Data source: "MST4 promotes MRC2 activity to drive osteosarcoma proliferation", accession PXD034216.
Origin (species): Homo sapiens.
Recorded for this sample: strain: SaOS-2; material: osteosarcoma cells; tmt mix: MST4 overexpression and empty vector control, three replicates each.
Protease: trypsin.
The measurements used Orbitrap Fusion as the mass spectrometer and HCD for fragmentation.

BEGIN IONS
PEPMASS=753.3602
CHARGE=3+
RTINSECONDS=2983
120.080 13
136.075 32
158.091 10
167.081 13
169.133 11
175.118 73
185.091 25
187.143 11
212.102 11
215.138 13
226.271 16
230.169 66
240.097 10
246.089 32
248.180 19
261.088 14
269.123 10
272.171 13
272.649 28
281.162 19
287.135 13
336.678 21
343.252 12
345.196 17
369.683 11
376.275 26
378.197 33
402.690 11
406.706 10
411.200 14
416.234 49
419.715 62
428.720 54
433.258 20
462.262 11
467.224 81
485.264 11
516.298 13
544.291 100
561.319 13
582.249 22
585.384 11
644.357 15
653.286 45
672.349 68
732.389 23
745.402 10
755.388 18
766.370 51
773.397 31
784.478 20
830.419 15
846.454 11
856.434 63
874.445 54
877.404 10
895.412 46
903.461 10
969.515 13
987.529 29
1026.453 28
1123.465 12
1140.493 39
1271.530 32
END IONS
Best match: (+229.16)-DAQQTTLMNMEIADYER (confidence 99%)
Theoretical neutral mass: 2257.0558 Da; Matched intensity: 66%; Bond coverage: 15 of 16; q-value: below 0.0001; Protein match: GRIP and coiled-coil domain-containing protein 2 (GCC2, Q8IWJ2); Organism: Homo sapiens; Precursor neutral mass: 2257.059 Da; Order not shown by the fragments: Y15-E16
Matched peaks: imm Y at 136.075, y1-NH3 at 158.091, y1 at 175.118, internal-TL-CO at 187.143, internal-TL at 215.138, cleaved tag at 230.169, internal-MN at 246.089, internal-ME at 261.088, y2-NH3 at 287.135, b1 at 345.196, b2 at 416.234, y3 at 467.224, a3 at 516.298, b3 at 544.291, y4 at 582.249, a4 at 644.357, y5 at 653.286, b4 at 672.349, a5 at 745.402, b5-H2O at 755.388, y6 at 766.370, b5 at 773.397, a6 at 846.454, b6-H2O at 856.434, b6 at 874.445, y7-H2O at 877.404, y7 at 895.412, b7-H2O at 969.515, b7 at 987.529, y8 at 1026.453, y9-NH3 at 1123.465, y9 at 1140.493, y10 at 1271.530